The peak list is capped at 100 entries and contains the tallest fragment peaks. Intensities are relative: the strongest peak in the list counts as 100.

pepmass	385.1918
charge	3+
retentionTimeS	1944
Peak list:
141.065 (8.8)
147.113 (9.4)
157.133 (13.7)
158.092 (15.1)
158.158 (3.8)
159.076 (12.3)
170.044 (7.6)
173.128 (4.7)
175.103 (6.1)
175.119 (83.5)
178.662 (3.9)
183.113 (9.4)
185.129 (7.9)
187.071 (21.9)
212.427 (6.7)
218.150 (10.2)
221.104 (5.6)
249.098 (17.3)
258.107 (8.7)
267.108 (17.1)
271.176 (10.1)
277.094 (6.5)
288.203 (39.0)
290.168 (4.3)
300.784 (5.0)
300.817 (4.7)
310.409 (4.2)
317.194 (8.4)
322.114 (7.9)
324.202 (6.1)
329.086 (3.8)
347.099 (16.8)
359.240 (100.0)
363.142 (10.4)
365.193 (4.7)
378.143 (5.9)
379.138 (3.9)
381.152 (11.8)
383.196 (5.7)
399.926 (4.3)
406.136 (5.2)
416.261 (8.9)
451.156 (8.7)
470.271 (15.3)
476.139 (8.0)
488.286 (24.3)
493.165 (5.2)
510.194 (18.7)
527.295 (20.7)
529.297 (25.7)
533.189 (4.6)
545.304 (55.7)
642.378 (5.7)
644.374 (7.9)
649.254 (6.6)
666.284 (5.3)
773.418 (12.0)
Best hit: NEHEVGEAIR
Match probability: 99%
Runners-up: n/a
Calculated monoisotopic mass: 1152.5523 Da | Precursor error: +1.1 ppm | Cleavages seen: 7 of 9 | Protein's organism: Rattus norvegicus | Stretches of unproven order: N1-H3
Annotation:
175.12  y1
288.20  y2
359.24  y3
488.29  y4
545.30  y5
644.37  y6
773.42  y7
381.15  b3
510.19  b4
666.28  b6
158.09  y1-NH3
271.18  y2-NH3
470.27  y4-H2O
527.30  y5-H2O
363.14  b3-H2O
493.17  b4-NH3
649.25  b6-NH3
157.13  int AI-CO
159.08  int GE-CO
185.13  int AI
187.07  int GE
249.10  int EH-H2O
258.11  int GEA
267.11  int EH

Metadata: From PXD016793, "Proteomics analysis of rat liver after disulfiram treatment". The specimen is from Rattus norvegicus. The sample: strain: Sprague-Dawley; material: liver; treatment: none (standard diet alone); dose: 0 mg/kg body weight; medium: standard diet; time: 12 weeks. Digestion protease: trypsin. The instrument was Q Exactive, and the fragmentation method was HCD.